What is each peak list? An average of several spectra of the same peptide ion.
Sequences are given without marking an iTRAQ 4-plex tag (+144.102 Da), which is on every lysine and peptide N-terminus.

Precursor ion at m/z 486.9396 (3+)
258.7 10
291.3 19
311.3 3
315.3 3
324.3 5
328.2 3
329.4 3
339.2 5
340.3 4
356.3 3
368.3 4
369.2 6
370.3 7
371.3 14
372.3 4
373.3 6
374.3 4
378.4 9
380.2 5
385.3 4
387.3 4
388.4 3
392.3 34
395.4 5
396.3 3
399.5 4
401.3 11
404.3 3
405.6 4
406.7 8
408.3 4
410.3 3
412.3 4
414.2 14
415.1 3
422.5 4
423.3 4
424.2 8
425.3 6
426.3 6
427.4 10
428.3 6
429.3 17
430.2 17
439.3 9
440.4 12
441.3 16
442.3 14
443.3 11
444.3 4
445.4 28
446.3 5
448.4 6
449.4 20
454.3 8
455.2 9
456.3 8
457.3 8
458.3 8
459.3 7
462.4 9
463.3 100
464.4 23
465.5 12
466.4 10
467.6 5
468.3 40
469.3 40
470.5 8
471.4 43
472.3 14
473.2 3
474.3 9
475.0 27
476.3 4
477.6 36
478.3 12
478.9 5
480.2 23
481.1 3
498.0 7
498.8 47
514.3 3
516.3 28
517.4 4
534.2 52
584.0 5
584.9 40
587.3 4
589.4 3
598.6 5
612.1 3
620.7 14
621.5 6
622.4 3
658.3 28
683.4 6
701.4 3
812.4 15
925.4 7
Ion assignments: 291.3 (y1 +K); 392.3 (y2 +T); 463.3 (y3 +A); 401.3 (y7^2); 587.3 (b4); 658.3 (b5 +A); 378.4 (b6^2 +P); 812.4 (b7 +G); 406.7 (b7^2); 925.4 (b8 +I); 498.8 (b9^2 +A); 584.9 (b11^2 +AT); 516.3 (y4-18); 454.3 (b8-18^2); 534.2 (y4 or b10^2); 464.4 (y3+i)
Hits:
#1 DTPEAPGIAATK | confident, 99%
Modified residues: only the fixed ones
Molecular formula: C58[13C]6H107N15[15N]2O21
Theoretical neutral mass: 1457.7969 Da
Matched intensity: 36%
Organism: Arabidopsis thaliana

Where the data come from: The sample was taken from Arabidopsis thaliana. Note that fragmentation was by CID. MS2 resolution: low (0.5 m/z tolerance).